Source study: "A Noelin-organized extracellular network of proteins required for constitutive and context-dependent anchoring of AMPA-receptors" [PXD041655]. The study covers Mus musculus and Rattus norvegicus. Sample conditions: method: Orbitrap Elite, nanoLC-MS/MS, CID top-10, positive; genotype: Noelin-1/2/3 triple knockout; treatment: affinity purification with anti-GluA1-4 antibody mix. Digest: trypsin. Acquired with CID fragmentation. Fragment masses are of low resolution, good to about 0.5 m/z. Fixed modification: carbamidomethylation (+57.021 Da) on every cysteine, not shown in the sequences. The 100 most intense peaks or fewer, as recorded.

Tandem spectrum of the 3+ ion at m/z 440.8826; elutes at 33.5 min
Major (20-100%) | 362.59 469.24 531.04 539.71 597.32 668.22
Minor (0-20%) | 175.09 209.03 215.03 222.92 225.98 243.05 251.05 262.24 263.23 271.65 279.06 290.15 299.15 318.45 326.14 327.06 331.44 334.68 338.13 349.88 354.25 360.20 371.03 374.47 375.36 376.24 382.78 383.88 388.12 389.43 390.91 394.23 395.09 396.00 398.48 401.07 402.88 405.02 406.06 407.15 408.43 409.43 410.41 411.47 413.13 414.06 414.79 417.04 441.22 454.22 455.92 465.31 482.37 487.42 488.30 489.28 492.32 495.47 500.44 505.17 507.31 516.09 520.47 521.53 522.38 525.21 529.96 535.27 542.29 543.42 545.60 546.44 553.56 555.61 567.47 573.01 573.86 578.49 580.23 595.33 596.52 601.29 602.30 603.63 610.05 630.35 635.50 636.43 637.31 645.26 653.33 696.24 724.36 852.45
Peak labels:
175.09: y1
215.03: a2
243.05: b2
327.06: b6++
334.68: y5++
338.13: y2
362.59: b7++
454.22: b4
469.24: y3
492.32: b9++
525.21: b5
539.71: y9++
597.32: y4
653.33: b6
668.22: y5
724.36: b7
852.45: b8
Possible identities:
1) LEPNAQAQMYR	confident, 99%
PTMs: none
Molecular formula: C56H89N17O18S
Precursor mass error: -2.5 ppm
Intensity explained: 39%
Bond coverage: 8 of 10
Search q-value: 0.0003
Precursor neutral mass: 1319.626 Da
Order not shown by the fragments: L1-E2, P3-N4